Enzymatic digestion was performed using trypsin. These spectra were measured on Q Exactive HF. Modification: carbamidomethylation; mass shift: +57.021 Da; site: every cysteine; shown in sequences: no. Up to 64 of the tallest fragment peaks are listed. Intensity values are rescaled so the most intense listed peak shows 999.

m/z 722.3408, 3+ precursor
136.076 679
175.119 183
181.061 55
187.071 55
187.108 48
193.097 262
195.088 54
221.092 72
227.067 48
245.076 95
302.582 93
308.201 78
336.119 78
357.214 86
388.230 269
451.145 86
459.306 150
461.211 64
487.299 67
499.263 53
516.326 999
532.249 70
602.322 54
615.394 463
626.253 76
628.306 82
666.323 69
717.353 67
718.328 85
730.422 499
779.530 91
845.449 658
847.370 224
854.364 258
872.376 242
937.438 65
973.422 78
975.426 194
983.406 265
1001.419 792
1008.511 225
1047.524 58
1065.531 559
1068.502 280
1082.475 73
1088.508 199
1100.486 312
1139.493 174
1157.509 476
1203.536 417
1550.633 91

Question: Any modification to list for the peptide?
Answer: No, none to report.

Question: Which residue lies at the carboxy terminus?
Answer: K (lysine).

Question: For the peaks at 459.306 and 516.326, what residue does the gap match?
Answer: Between the peaks lies a gap of 57.020, matching glycine (G), for which the residue mass is 57.021.

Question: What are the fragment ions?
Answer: 459.306: y4 | 516.326: y5 | 615.394: y6 | 308.201: y6++ | 730.422: y7 | 845.449: y8 | 1008.511: y9 | 1065.531: y10 | 245.076: b2 | 872.376: b7 | 1001.419: b8 | 1100.486: b9 | 1157.509: b10 | 1550.633: b13 | 1047.524: y10-H2O | 227.067: b2-H2O | 626.253: b5-H2O | 854.364: b7-H2O | 983.406: b8-H2O | 1082.475: b9-H2O | 1139.493: b10-H2O | 973.422: a8 | 193.097: int(GY-CO) | 221.092: int(GY) | 336.119: int(GYD) | 451.145: int(GYDD) | 499.263: int(NRLD) | 136.076: immonium Y

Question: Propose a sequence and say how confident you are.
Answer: EDENRLDEVGYDDVGGVRK (confidence 0.99)

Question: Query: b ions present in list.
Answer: b2, b7, b8, b9, b10 and b13.

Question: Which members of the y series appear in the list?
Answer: y4, y5, y6, y7, y8, y9 and y10.